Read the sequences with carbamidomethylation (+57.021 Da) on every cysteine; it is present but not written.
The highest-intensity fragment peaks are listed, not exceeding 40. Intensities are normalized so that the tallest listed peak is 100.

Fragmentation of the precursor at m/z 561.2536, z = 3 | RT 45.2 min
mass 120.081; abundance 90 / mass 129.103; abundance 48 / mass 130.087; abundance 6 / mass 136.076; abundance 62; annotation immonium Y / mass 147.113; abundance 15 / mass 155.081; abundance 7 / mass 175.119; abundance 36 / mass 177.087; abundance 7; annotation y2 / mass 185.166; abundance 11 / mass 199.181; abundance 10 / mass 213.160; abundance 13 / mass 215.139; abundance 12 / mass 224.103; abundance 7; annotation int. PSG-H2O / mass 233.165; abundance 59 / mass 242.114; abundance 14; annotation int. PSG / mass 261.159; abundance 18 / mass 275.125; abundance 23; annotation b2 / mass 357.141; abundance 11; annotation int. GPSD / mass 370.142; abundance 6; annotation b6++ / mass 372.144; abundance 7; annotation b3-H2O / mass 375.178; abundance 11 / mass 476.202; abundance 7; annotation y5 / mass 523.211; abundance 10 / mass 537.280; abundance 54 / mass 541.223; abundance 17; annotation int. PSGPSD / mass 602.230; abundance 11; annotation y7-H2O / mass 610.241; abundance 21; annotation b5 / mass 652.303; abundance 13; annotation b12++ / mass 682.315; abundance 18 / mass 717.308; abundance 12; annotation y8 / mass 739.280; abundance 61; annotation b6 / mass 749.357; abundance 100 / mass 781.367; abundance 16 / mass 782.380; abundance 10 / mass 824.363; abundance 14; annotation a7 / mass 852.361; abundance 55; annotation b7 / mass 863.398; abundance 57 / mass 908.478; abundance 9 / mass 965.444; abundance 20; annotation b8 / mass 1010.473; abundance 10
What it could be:
- HHDGYELLPSGPSDSA 0.99
PTMs: none
Monoisotopic mass: 1680.7380 Da
Explained intensity: 37%
Bonds covered: 8 of 15

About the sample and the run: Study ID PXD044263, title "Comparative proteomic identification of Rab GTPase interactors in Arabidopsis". Organism(s): Arabidopsis thaliana. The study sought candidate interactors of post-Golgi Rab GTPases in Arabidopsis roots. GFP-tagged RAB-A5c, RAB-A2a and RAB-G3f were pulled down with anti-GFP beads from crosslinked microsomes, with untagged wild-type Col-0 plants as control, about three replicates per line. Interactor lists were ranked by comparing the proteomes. Sample details: strain: Col-0; material: roots; treatment: naphthyl acetic acid; dose: 5 µM; time: 3 days after treatment (17 days growth); medium: 0.3x Murashige and Skoog, 1% sucrose, liquid; extract: anti-GFP co-immunoprecipitation of crosslinked microsomes. Digestion: trypsin. For these measurements the instrument was Q Exactive.